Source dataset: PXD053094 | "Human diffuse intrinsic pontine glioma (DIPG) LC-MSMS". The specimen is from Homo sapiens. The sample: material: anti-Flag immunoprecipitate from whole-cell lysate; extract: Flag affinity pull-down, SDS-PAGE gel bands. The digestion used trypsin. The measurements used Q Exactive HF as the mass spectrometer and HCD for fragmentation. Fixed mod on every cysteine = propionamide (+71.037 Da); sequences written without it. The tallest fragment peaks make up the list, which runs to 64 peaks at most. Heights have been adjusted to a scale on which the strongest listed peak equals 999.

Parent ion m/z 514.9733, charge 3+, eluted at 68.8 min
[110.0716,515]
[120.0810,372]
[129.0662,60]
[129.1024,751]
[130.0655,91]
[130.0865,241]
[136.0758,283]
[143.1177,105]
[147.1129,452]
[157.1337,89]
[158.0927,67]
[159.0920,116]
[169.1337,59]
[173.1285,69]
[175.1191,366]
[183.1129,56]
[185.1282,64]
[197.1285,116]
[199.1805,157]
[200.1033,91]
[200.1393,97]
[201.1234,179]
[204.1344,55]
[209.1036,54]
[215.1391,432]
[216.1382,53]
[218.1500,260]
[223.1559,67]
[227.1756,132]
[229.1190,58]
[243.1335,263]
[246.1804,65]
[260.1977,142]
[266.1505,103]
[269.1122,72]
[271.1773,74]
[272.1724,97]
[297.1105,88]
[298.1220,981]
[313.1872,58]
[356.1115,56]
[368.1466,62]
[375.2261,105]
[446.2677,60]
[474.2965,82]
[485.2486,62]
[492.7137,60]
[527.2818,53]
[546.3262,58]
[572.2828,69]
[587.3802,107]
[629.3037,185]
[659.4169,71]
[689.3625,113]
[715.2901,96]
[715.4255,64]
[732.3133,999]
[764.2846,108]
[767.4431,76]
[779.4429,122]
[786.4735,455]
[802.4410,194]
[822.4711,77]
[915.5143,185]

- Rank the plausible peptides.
  1. KQTLLHYISNVVK, probability 99%

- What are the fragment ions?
  147.1129: y1 | 246.1804: y2 | 173.1285: y3^2 | 546.3262: y5 | 659.4169: y6 | 822.4711: y7 | 129.1024: y1-H2O | 130.0865: y1-NH3 | 120.0810: b2-H2O^2 | 313.1872: int(NVV) | 110.0716: immonium H | 136.0758: immonium Y

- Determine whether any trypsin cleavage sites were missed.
  The enzyme failed to cut after K1, giving a count of 1.